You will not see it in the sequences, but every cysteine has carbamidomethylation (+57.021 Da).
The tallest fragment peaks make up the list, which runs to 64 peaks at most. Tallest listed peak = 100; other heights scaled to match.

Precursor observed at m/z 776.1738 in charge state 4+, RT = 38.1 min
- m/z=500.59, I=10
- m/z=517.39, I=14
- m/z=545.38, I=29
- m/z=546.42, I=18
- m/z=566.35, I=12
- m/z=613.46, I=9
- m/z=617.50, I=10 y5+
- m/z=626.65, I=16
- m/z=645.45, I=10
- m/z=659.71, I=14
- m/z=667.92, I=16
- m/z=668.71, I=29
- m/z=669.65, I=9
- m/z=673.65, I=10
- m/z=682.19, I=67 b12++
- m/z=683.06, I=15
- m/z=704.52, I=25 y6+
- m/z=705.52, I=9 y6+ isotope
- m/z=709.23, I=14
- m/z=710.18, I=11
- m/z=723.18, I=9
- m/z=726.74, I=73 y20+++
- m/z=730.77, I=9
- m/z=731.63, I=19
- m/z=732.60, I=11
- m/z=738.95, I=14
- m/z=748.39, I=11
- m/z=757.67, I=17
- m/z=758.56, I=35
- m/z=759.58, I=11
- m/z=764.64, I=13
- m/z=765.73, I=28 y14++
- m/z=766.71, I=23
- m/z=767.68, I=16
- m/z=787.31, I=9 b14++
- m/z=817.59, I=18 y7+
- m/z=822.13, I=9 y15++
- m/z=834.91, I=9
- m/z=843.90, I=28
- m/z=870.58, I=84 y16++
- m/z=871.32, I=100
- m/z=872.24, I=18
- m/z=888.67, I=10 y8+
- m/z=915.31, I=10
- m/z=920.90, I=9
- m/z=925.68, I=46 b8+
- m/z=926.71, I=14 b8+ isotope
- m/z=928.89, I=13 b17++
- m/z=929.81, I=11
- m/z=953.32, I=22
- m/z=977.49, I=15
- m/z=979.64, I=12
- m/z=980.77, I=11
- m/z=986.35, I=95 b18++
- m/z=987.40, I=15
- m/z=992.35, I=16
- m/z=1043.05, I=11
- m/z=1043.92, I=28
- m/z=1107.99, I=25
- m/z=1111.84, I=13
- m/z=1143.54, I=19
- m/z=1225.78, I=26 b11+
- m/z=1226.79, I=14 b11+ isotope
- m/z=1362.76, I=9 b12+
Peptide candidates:
  LTLRVVQDGNEHPIIGLDNEALSTRNVK (0.99)
Mods: none | Chemical formula: C133H225N41O44 | Share of listed intensity explained: 41% | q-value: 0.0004

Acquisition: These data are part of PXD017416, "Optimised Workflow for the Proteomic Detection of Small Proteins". Organism: Bacillus subtilis subsp. subtilis str. 168. The sample: strain: 168 trp+; material: cells (intracellular proteins); extract: Lys-C digest; method: LTQ Orbitrap Elite, CID. Fragmentation was done with CID. Fragments were measured at unit resolution, so match them within 0.5 m/z.